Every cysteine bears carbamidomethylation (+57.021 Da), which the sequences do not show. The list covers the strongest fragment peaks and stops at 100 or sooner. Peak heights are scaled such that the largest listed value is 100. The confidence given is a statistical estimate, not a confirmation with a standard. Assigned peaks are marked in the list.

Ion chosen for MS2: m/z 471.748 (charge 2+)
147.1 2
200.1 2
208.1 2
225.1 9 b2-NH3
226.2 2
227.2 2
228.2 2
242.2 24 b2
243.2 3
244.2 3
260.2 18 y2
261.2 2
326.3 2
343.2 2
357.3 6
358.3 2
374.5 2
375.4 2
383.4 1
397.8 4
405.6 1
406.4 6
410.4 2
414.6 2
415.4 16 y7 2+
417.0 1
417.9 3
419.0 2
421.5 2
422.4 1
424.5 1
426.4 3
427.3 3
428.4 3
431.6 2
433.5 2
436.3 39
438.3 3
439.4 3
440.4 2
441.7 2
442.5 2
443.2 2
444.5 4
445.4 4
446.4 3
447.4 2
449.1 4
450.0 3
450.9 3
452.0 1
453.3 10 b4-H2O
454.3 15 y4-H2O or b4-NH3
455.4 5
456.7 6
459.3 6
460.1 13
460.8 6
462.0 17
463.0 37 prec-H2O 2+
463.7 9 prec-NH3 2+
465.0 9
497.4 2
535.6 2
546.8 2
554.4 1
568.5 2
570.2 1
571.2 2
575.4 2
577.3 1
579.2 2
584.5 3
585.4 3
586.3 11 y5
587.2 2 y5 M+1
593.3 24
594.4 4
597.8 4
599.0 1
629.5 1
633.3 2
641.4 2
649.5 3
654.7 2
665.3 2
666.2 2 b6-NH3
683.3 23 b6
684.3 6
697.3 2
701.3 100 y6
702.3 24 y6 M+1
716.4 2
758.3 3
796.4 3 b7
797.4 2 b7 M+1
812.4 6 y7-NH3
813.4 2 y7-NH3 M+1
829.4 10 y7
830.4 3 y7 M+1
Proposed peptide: IQDNPDLK
Estimated probability: 99%
Calculated monoisotopic mass: 941.4818 Da

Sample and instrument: Species of origin: Magallana gigas. The sample: material: gill mitochondria; extract: phosphoprotein-enriched mitochondrial proteins. The peptides result from digestion with trypsin. Fragments were measured at unit resolution, so match them within 0.5 m/z.